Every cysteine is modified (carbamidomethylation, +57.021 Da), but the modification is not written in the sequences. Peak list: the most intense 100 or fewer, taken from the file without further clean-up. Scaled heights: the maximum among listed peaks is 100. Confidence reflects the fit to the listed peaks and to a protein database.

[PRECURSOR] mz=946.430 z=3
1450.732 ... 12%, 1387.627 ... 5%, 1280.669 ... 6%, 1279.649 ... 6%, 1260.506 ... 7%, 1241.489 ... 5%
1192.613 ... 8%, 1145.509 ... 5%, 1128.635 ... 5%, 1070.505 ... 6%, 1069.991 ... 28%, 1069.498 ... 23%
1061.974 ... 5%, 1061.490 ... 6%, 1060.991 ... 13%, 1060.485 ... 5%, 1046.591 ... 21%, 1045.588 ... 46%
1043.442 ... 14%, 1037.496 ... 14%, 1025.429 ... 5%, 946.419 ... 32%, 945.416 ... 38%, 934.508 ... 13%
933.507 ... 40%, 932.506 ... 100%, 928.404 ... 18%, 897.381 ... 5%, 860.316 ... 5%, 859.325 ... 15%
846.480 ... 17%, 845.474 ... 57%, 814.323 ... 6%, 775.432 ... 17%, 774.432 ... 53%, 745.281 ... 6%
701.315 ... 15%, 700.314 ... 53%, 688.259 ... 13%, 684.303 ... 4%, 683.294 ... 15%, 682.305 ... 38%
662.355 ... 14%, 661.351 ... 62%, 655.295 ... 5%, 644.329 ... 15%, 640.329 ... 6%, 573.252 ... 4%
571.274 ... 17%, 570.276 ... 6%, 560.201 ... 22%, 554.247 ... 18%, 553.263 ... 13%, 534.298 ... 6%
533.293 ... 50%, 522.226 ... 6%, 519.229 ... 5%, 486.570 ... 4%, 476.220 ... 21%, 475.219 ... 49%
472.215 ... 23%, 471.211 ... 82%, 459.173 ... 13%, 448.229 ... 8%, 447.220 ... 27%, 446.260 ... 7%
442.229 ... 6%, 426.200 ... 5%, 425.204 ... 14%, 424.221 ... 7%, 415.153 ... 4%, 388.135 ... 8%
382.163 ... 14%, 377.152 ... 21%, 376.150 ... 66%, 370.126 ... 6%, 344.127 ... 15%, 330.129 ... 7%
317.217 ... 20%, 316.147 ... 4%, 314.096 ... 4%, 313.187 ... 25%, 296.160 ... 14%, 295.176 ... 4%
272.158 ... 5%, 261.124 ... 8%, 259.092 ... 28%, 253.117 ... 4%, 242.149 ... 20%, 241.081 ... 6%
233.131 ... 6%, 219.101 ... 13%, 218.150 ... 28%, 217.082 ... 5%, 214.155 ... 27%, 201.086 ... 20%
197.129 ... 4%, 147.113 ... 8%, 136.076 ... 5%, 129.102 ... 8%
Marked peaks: 129.102: y1-18, 147.113: y1, 201.086: internal AE, 214.155: a2, 217.082: internal DT, 218.150: y2, 233.131: internal M(ox)L-28, 241.081: internal EE-18, 242.149: b2, 259.092: internal EE, 261.124: internal M(ox)L, 272.158: internal LSA, 295.176: b3-18, 296.160: b3-17, 313.187: b3, 316.147: internal SEV, 317.217: y3, 330.129: internal AEE, 344.127: internal PMD, 370.126: internal EEE-18, 388.135: internal EEE, 424.221: b4-18, 425.204: b4-17, 442.229: b4, 446.260: y4, 459.173: internal AEEE, 533.293: y5, 534.298: y5 13C, 553.263: b5-18, 554.247: b5-17, 560.201: internal PMDTD, 571.274: b5, 640.329: y12^2, 644.329: y6-17, 661.351: y6, 662.355: y6 13C, 682.305: b6-18, 683.294: b6-17, 684.303: b6-17 13C, 688.259: internal PMDTDQ, 700.314: b6, 701.315: b6 13C, 774.432: y7, 775.432: y7 13C, 845.474: y8, 846.480: y8 13C, 928.404: b8, 932.506: y9, 933.507: y9 13C, 934.508: y9 13C2, 1025.429: b9-18, 1037.496: y20-64^2, 1043.442: b9, 1045.588: y10, 1046.591: y10 13C, 1060.485: y20-18^2, 1060.991: y20-17^2, 1061.490: y20-17^2 13C, 1069.498: y20^2, 1069.991: y20^2 13C, 1192.613: y11, 1241.489: b11-18, 1279.649: y12, 1450.732: y14
Proposed peptides: {"QLAEEEPMDTDQGNSM(ox)LSAIQSEVAK": "99%"}
Monoisotopic mass: 2836.2743 Da; Bonds covered: 20 of 25; Source protein: Ubiquitin carboxyl-terminal hydrolase isozyme L5 (UCHL5, Q9Y5K5); Location: 241-266; Species: Homo sapiens; Precursor neutral mass: 2836.268 Da; Stretches of unproven order: Q1-L2, P7-M8, T10-Q12, G13-N14

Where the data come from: Material from Homo sapiens was analysed. The digest was prepared with trypsin. Precursor fragmentation: HCD.